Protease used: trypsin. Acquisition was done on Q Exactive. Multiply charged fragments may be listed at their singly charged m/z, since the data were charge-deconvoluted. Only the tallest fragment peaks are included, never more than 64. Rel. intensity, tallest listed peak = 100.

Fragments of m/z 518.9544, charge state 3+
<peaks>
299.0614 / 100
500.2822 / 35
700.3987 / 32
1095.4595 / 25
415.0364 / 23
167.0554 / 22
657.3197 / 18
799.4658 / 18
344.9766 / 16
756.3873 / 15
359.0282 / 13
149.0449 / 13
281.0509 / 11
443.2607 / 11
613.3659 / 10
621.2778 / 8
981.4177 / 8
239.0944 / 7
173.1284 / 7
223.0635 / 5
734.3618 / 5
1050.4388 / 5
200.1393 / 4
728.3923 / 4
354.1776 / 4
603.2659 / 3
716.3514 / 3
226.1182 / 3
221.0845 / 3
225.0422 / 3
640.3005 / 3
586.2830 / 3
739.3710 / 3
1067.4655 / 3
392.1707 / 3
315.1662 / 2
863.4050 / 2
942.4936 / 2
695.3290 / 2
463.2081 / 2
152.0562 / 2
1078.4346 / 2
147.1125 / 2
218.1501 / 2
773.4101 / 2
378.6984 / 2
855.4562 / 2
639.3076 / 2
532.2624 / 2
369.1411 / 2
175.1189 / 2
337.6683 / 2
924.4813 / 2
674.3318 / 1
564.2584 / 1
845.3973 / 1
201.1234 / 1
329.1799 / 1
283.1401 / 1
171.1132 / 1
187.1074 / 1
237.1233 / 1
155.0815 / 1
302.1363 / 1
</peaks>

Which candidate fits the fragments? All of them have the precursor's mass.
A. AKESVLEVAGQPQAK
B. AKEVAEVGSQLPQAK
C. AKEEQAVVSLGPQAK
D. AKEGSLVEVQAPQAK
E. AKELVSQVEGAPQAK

Answer: C (AKEEQAVVSLGPQAK). Matched b and y ions: 5 for A, 5 for B, 15 for C, 6 for D and 5 for E.

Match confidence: 0.99
Fragment assignments:
y1+	147.11
b2+	200.14
y2-NH3+	201.12
y2+	218.15
internal GPQ	283.14
b3+	329.18
internal GPQA	354.18
b7++	378.70
y4+	443.26
y5+	500.28
b5+	586.28
y6+	613.37
b6-H2O+	639.31
b6+	657.32
y7+	700.40
a7+	728.39
b7+	756.39
y8+	799.47
b8+	855.46
b9-H2O+	924.48
b9+	942.49